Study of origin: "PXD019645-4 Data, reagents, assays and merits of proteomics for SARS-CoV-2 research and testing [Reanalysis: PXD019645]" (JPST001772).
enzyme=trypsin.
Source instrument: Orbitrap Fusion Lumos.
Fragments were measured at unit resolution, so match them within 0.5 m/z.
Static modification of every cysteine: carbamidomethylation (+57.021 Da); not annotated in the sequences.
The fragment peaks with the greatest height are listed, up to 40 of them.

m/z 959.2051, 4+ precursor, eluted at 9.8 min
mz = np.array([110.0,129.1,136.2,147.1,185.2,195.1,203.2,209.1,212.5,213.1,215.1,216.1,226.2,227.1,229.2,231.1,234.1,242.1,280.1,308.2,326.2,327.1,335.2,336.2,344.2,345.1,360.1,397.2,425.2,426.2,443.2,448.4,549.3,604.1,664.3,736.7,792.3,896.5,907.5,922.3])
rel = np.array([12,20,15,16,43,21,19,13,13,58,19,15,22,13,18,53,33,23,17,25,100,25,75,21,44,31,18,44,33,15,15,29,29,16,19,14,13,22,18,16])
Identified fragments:
- 147.1: y1 +K
- 234.1: y2 +S
- 335.2: y3 +T
- 448.4: y4 +I
- 549.3: y5 +T
- 664.3: y6 +D
- 792.3: y7 +Q
- 397.2: y7++
- 231.1: b2 +ET
- 344.2: b3 +L
- 443.2: b4 +V
- 129.1: y1-H2O
- 326.2: b3-H2O
- 425.2: b4-H2O
- 203.2: a2
- 110.0: Imm-H
ID: ETLVEPGSFSQQNGEHPKPALDTGYETEQDTITSK (good)
Formula: C164H253N43O63; Mass error: -0.1 ppm; Share of listed intensity explained: 52%; Cleavages seen: 10 of 34; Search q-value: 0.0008; Residues the ladder does not order: E1-T2, E5-E28